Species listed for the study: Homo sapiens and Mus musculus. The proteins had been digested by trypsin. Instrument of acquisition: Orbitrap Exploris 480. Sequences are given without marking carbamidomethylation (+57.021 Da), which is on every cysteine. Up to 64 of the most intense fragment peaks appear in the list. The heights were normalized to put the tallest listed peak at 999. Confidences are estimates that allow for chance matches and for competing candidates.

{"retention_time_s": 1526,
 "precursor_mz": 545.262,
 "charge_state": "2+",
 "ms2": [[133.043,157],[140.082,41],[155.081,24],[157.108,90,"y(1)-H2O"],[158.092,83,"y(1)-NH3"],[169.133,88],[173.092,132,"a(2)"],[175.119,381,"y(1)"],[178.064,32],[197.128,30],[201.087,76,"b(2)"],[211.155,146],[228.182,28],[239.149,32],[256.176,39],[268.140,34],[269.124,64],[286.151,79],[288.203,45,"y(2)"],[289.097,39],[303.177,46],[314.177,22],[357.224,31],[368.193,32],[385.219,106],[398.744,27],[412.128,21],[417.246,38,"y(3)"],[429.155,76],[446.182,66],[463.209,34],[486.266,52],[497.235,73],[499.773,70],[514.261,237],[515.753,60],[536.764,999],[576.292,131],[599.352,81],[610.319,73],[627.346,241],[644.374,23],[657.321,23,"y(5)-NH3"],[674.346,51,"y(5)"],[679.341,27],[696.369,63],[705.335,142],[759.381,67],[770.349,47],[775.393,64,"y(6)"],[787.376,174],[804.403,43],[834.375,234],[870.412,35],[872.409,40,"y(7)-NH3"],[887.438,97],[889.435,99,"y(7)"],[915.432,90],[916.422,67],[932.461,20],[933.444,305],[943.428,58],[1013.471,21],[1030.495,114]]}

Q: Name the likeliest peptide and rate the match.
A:
1. AENTQEELR (0.99)
Apparently also in the isolation window: RVEELCQR, charge 2, m/z 545.28; its peaks: b(2) 256.176, y(2) 303.177, b(3) 385.219, y(3) 463.209, b(4) 514.261, y(4) 576.292, b(5) 627.346, y(5) 705.335, b(6) 787.376, y(6) 834.375, b(7) 915.432, y(7) 933.444